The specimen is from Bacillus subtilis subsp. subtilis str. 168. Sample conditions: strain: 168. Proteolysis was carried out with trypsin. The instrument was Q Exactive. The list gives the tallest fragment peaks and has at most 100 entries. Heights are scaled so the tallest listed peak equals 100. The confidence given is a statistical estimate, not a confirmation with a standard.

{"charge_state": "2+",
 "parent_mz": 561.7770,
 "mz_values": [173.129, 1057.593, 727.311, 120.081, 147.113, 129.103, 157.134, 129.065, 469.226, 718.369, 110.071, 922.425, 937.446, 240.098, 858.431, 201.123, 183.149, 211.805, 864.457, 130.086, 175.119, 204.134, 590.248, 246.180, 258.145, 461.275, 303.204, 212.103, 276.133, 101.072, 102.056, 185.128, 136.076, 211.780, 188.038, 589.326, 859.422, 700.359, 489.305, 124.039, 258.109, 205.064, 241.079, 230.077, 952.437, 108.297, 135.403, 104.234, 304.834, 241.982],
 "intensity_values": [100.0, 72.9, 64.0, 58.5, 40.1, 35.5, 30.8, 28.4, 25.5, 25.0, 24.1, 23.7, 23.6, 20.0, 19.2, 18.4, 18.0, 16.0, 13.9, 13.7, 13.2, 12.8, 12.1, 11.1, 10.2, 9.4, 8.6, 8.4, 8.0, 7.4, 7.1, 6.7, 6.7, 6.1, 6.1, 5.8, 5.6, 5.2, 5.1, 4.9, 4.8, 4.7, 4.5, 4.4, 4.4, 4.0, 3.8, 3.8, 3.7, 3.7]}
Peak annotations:
ion	m/z
y1-H2O+	129.103
y1-NH3+	130.086
y1+	147.113
a2+	173.129
b2+	201.123
int(GGD)	230.077
b3+	258.145
y5+	489.305
y8-H2O+	700.359
y8+	718.369
y10-CH4SO+	858.431
y10+	922.425
Leading candidate: TVGM[+15.9949]GGDAGTIK, fairly high, 90%
PTMs: oxidation on M4; Elemental formula: C45H79N13O18S; Share of listed intensity explained: 34%; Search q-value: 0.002; Protein: Putative formate dehydrogenase YrhE (yrhE, Q795Y4); Location: 407-418; Neutral mass: 1121.539 Da